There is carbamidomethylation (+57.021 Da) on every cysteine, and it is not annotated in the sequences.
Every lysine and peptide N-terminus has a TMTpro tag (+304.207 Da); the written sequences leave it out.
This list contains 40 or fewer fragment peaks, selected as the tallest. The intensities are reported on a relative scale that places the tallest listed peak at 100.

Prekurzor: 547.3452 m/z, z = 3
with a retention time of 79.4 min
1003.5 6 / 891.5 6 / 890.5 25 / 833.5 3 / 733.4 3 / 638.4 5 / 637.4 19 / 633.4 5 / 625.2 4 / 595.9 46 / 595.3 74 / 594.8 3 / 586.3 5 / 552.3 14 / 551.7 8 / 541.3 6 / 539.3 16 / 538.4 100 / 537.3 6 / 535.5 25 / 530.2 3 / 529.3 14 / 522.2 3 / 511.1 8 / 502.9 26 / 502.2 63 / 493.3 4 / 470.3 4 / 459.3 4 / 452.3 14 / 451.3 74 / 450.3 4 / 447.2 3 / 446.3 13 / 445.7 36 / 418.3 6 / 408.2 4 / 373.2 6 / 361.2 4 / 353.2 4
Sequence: LSQSLGLVSK
Probability correct: 0.99
Runners-up: n/a
Monoisotopic mass: 1639.0166 Da
Explained intensity: 70%
Bond coverage: 7 of 9
Species: Homo sapiens
Precursor neutral mass: 1639.014 Da
Order not shown by the fragments: S2-Q3, S4-L5
Labelled peaks:
y1	451.3
y2	538.4
y3	637.4
b1	418.3
b3	633.4
b5	833.5
b6	890.5
b6²⁺	445.7
b7	1003.5
b7²⁺	502.2
b8²⁺	552.3
b9²⁺	595.3
b5-H2O²⁺	408.2
b7-H2O²⁺	493.3
y1+i	452.3
y2+i	539.3
y3+i	638.4
b6+i	891.5

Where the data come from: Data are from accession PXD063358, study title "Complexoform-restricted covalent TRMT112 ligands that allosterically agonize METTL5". Origin (species): Homo sapiens. Recorded for this sample: strain: Ramos; material: cells; extract: streptavidin enrichment of probe-labelled proteins (protein-directed ABPP); method: TMT multiplex, MS3, Orbitrap; multiplexed conditions: DMSO or competitors FWG-1A, FWG-1B, FWG-2A, FWG-2B (50 µM, 3 h) followed by alkyne probes FWG-3A, FWG-3B, FWG-4A, FWG-4B (10 µM, 1 h); fraction: 10. Proteolysis: trypsin. Fragmentation = CID. MS2 resolution: low (0.5 m/z tolerance).